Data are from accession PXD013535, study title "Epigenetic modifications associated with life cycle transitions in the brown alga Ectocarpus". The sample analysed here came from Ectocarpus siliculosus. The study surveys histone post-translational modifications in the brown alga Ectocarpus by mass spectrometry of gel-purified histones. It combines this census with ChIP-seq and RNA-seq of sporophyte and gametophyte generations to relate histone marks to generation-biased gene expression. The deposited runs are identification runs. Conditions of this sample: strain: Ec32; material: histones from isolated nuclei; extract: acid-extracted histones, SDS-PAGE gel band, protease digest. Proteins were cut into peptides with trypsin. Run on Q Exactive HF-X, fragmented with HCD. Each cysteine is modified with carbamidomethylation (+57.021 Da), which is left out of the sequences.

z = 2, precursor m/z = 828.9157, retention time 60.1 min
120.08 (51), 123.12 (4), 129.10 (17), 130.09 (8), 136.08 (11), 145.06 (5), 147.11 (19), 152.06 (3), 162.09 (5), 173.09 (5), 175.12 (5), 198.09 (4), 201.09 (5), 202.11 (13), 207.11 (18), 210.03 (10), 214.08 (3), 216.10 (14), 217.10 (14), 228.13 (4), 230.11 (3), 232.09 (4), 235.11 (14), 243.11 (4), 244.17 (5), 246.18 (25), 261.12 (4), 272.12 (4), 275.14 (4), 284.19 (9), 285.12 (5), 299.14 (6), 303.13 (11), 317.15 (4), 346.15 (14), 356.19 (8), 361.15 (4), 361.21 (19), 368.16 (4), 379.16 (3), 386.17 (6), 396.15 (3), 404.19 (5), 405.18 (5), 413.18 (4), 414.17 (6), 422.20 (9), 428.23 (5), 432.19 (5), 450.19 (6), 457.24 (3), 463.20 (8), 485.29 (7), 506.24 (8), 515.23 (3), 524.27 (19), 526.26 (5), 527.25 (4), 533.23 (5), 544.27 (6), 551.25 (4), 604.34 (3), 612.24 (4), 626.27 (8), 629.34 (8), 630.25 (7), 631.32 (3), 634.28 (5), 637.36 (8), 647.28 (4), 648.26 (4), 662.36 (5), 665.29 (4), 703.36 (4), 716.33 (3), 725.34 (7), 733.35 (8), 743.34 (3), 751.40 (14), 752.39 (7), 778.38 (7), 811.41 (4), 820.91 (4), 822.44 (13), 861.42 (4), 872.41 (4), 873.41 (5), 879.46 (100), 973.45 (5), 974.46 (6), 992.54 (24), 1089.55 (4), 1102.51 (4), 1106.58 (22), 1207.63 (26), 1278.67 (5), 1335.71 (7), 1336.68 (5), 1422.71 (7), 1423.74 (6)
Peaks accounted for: {"y1": 147.11, "y2": 246.18, "y3": 361.21, "y4": 524.27, "y5": 637.36, "y6": 751.40, "y7": 822.44, "y8": 879.46, "y9": 992.54, "y10": 1106.58, "y11": 1207.63, "y12": 1278.67, "y13": 1335.71, "y14": 1422.71, "b2": 235.11, "b4": 379.16, "b5": 450.19, "b6": 551.25, "b7": 665.29, "b8": 778.38, "y1-H2O": 129.10, "y1-NH3": 130.09, "y10-NH3": 1089.55, "y12-NH3^2": 631.32, "y14-NH3^2": 703.36, "b2-H2O": 217.10, "b4-H2O": 361.15, "b5-H2O": 432.19, "b6-H2O": 533.23, "b7-H2O": 647.28, "b7-NH3": 648.26, "a2": 207.11, "a5": 422.20, "internal-SG": 145.06, "internal-AT": 173.09, "internal-TN-H2O": 198.09, "internal-SSG-H2O": 214.08, "internal-TN": 216.10, "internal-NI": 228.13, "internal-GAT": 230.11, "internal-SSG": 232.09, "internal-GAN": 243.11, "internal-SSGA": 303.13, "internal-SGAT": 317.15, "internal-NIGA": 356.19, "imm F": 120.08, "imm Y": 136.08}
Interpretation: FSSGATNIGANLYDVK, 0.99
PTMs: none
Elemental formula: C73H113N19O25
Monoisotopic mass: 1655.8155 Da
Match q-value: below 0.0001
Taxon: Ectocarpus siliculosus
Order not shown by the fragments: F1-S2